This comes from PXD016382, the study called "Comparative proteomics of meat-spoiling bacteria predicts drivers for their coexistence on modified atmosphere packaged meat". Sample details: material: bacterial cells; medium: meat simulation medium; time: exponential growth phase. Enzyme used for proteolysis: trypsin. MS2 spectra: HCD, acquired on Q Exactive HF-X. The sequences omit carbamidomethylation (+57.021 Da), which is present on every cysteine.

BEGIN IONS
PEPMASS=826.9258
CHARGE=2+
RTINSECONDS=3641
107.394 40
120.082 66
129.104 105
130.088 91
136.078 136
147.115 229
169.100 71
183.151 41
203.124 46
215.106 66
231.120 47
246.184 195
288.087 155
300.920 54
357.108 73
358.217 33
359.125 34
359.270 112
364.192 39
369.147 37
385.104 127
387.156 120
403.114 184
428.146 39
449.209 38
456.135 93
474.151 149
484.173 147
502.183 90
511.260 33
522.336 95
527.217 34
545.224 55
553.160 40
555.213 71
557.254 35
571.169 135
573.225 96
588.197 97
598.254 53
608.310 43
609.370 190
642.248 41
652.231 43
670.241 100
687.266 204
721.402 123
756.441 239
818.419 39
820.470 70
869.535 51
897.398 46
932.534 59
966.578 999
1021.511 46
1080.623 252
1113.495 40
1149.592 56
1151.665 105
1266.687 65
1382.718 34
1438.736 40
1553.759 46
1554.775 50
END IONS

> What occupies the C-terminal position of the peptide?
K, lysine.

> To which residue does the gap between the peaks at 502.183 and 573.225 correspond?
The two peaks differ by 71.042; this matches alanine (A), residue mass 71.037.

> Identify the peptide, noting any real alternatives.
#1 VN[+0.9840]GDDANPIFSYLVK, probability 0.99

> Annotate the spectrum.
| m/z | ion |
|---|---|
| 120.082 | immonium F |
| 129.104 | y1-H2O+ |
| 130.088 | y1-NH3+ |
| 136.078 | immonium Y |
| 147.115 | y1+ |
| 215.106 | b2+ |
| 246.184 | y2+ |
| 288.087 | int N[+0.9840]GD |
| 358.217 | int PIF |
| 359.125 | int GDDA |
| 359.270 | y3+ |
| 364.192 | int SYL |
| 369.147 | b4-H2O+ |
| 387.156 | b4+ |
| 403.114 | int N[+0.9840]GDD |
| 484.173 | b5-H2O+ |
| 502.183 | b5+ |
| 511.260 | int IFSY |
| 522.336 | y4+ |
| 545.224 | a6+ |
| 555.213 | b6-H2O+ |
| 573.225 | b6+ |
| 609.370 | y5+ |
| 670.241 | b7-NH3+ |
| 687.266 | b7+ |
| 721.402 | int PIFSYL |
| 756.441 | y6+ |
| 818.419 | precursor-NH3++ |
| 869.535 | y7+ |
| 897.398 | b9+ |
| 966.578 | y8+ |
| 1080.623 | y9+ |
| 1113.495 | b11-H2O+ |
| 1151.665 | y10+ |
| 1266.687 | y11+ |
| 1438.736 | y13+ |
| 1553.759 | y14+ |

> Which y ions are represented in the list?
y1, y2, y3, y4, y5, y6, y7, y8, y9, y10, y11, y13 and y14.